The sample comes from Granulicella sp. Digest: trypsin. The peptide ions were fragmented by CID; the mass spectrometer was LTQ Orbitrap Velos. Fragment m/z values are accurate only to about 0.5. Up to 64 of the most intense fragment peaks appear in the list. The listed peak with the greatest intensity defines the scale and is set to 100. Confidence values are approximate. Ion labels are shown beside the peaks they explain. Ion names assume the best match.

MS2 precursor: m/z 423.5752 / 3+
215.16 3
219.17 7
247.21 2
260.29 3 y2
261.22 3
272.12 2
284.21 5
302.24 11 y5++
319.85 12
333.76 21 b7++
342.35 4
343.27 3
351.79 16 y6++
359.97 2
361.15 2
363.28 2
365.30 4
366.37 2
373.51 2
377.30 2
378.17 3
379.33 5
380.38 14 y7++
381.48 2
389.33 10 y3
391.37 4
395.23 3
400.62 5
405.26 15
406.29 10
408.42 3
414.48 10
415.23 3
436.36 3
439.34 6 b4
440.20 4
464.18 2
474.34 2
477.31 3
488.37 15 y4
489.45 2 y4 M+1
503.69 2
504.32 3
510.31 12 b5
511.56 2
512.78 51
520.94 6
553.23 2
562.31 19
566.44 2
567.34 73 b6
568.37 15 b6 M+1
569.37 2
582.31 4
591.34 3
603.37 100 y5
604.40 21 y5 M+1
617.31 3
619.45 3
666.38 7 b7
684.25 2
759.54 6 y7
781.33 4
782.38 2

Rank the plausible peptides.
LDLPAGVDVEIK [confident]

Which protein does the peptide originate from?
Small ribosomal subunit protein uS10 (rpsJ, A0A7W7ZB47, Granulicella aggregans), residues 90 to 101.

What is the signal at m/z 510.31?
The identity of the m/z 510.31 peak is b5: the first 5 residues (LDLPA), charge 1+.

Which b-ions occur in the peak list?
b4, b5, b6 and b7.